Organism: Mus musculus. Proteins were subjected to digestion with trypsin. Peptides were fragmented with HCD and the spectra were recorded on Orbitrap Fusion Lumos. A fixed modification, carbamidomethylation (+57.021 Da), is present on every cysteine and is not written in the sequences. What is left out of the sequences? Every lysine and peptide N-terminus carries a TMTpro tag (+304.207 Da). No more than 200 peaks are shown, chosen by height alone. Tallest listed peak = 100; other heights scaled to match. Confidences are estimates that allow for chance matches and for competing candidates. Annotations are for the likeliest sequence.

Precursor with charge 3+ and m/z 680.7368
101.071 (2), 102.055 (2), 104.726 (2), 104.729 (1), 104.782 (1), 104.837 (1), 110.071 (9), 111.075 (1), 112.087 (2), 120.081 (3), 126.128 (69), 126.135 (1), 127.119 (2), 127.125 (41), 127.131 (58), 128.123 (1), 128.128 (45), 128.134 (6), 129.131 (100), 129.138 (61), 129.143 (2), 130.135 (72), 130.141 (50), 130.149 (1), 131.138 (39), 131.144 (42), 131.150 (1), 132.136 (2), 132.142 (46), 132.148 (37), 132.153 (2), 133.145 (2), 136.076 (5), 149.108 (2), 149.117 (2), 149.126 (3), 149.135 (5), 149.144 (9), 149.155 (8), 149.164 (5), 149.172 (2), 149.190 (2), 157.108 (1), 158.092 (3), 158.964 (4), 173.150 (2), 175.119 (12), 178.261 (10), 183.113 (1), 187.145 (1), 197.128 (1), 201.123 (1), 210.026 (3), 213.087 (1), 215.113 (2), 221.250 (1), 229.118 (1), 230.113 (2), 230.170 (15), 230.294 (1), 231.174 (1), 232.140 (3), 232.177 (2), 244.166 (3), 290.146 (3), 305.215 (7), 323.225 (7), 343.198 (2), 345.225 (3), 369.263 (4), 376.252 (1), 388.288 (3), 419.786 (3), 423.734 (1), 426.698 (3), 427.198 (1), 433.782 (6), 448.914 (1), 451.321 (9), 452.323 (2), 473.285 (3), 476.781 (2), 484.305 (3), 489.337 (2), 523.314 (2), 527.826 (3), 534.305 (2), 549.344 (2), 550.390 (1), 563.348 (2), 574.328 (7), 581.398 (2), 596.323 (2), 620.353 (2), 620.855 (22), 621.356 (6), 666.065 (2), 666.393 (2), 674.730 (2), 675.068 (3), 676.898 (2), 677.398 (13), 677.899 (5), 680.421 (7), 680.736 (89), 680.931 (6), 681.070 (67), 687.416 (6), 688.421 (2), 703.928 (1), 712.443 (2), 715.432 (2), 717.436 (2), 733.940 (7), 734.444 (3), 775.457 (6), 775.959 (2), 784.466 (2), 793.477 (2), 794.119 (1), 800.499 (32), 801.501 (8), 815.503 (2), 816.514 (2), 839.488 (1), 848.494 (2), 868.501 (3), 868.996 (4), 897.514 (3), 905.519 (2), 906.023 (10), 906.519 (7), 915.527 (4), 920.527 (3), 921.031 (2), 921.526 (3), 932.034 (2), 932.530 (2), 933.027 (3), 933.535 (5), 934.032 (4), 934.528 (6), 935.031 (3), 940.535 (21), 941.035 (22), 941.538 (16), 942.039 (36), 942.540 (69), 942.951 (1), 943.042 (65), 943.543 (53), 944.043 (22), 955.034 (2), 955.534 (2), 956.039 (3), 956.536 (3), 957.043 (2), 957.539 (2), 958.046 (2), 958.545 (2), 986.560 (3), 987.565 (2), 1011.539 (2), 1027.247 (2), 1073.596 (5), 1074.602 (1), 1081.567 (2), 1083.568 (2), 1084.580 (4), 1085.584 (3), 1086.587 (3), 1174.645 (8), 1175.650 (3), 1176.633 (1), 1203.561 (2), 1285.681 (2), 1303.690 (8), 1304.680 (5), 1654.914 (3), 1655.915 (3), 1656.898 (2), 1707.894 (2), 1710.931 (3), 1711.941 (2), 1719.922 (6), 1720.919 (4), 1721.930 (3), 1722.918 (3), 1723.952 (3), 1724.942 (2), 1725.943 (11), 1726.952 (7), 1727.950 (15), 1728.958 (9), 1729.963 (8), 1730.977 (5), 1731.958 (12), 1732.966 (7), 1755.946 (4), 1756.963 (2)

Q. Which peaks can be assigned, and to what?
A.
m/z 101.07: imm. Q
m/z 102.06: imm. E
m/z 112.09: imm. R-NH3
m/z 126.13: reporter ion
m/z 126.14: reporter ion
m/z 127.12: reporter ion
m/z 127.13: reporter ion
m/z 127.13: reporter ion
m/z 128.12: reporter ion
m/z 128.13: reporter ion
m/z 128.13: reporter ion
m/z 129.13: reporter ion
m/z 129.14: reporter ion
m/z 129.14: reporter ion
m/z 130.14: reporter ion
m/z 130.14: reporter ion
m/z 131.14: reporter ion
m/z 131.14: reporter ion
m/z 131.15: reporter ion
m/z 132.14: reporter ion
m/z 132.14: reporter ion
m/z 132.15: reporter ion
m/z 132.15: reporter ion
m/z 133.15: reporter ion
m/z 157.11: y1-H2O
m/z 158.09: y1-NH3
m/z 175.12: y1
m/z 215.11: y2-NH3
m/z 232.14: y2
m/z 305.22: tag ion
m/z 343.20: int LTQ
m/z 345.23: y3
m/z 369.26: b1(2+)
m/z 433.78: b2(2+)
m/z 473.29: y4
m/z 484.31: b3(2+)
m/z 527.83: b4(2+)
m/z 563.35: b5(2+)
m/z 574.33: y5
m/z 620.86: b6(2+)
m/z 621.36: b6(2+) M+1
m/z 674.73: parent-H2O(3+)
m/z 675.07: parent-H2O(3+) M+1
m/z 677.40: b7(2+)
m/z 677.90: b7(2+) M+1
m/z 680.74: parent(3+)
m/z 681.07: parent(3+) M+1
m/z 687.42: y6
m/z 688.42: y6 M+1
m/z 733.94: b8(2+)
m/z 734.44: b8(2+) M+1
m/z 775.46: b9-H2O(2+)
m/z 775.96: b9-H2O(2+) M+1
m/z 784.47: b9(2+)
m/z 800.50: y7
m/z 801.50: y7 M+1
m/z 839.49: b10-H2O(2+)
m/z 848.49: b10(2+)
m/z 897.51: y8-H2O
m/z 915.53: y8
m/z 986.56: y9
m/z 987.57: y9 M+1
m/z 1073.60: y10
m/z 1074.60: y10 M+1
m/z 1174.65: y11
m/z 1175.65: y11 M+1
m/z 1285.68: y12-H2O
m/z 1303.69: y12

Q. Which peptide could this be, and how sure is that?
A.
1. KETSADILTQIGR, confident

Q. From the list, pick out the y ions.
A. y1, y2, y3, y4, y5, y6, y7, y8, y9, y10, y11 and y12.

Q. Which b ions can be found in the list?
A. b1, b2, b3, b4, b5, b6, b7, b8, b9 and b10.

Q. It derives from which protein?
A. Voltage-gated monoatomic cation channel TMEM109 (Tmem109, Q3UBX0), residues 47 to 59.